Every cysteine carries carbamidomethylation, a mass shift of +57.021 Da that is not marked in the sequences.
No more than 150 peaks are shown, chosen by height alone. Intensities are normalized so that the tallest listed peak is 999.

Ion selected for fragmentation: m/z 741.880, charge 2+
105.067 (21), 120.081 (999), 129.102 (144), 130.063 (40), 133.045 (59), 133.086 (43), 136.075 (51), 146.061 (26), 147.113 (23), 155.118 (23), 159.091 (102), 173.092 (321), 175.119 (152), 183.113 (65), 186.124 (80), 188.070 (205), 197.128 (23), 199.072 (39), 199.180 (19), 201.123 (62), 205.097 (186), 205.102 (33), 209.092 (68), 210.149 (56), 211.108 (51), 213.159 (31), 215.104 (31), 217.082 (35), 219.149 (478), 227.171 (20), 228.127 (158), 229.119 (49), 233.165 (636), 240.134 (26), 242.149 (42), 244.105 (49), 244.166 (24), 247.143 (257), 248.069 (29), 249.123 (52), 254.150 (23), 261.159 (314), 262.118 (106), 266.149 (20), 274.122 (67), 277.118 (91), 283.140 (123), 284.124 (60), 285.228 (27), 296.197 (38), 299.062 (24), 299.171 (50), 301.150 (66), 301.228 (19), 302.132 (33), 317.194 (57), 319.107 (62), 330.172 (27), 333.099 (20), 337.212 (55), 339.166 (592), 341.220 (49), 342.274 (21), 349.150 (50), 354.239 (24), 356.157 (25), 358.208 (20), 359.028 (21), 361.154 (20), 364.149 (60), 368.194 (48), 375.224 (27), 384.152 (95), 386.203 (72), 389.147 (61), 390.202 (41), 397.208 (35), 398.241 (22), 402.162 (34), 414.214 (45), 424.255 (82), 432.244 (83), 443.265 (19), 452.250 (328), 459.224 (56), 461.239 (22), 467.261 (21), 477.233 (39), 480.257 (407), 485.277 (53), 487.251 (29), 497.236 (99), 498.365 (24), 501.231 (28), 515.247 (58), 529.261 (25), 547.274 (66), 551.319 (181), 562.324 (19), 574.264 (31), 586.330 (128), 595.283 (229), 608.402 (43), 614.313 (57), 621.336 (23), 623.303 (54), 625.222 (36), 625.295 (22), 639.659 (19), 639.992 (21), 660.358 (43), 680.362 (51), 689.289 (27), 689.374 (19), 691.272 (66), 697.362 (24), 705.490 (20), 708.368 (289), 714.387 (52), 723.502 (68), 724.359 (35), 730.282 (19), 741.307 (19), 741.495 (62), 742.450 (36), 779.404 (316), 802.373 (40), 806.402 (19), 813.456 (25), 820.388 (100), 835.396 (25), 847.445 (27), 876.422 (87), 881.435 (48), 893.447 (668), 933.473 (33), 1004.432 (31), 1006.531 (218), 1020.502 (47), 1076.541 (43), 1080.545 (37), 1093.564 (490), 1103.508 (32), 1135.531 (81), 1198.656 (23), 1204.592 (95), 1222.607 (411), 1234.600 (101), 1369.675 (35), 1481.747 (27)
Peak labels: y(1) +R = 175.119, y(3) +AA = 317.194, y(4) +Y = 480.257, y(5) +D = 595.283, y(6) +L = 708.368, y(7) +A = 779.404, y(8) +N = 893.447, y(9) +L = 1006.531, y(10) +S = 1093.564, y(11) +E = 1222.607, y(12) +F = 1369.675, b(2) +LF = 261.159, b(3) +E = 390.202, b(4) +S = 477.233, y(8)-17 = 876.422, y(10)-17 = 1076.541, y(11)-18 = 1204.592, b(4)-18 = 459.224, a(2) = 233.165, int. SL-18 = 183.113, int. ES-18 = 199.072, int. SL = 201.123, int. ES = 217.082, int. LD = 229.119, int. FE-28 = 249.123, int. FE = 277.118, int. LNA = 299.171, int. FES = 364.149, int. SLNA = 386.203, imm(F) = 120.081, imm(Y) = 136.075
Suggested sequence: LFESLNALDYAAR
Posterior probability: 99%
Also possible: none found
Formula: C67H103N17O21
Calculated mass: 1481.7514 Da
Matched intensity: 46%
Cleavages seen: 11 of 12
From protein: Uncharacterized protein (LOC112282949, A9S1E8)
Position in protein: 194-206
Observed mass: 1481.745 Da
Residues whose order the peaks leave open: none
Likely co-fragmented peptide: FVVDSICLDGKDL [z=2] - b(2) = 247.143, y(3) = 375.224, y(4) = 432.244, b(4) = 461.239, y(5) = 547.274, y(6) = 660.358, y(7) = 820.388, y(8) = 933.473, y(9) = 1020.502, y(10) = 1135.531, y(11) = 1234.600

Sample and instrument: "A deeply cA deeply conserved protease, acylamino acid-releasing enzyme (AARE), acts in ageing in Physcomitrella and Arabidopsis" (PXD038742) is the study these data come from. Sample details: organism: Physcomitrella patens. Proteins were digested with trypsin. Mass spectrometer used: Q Exactive.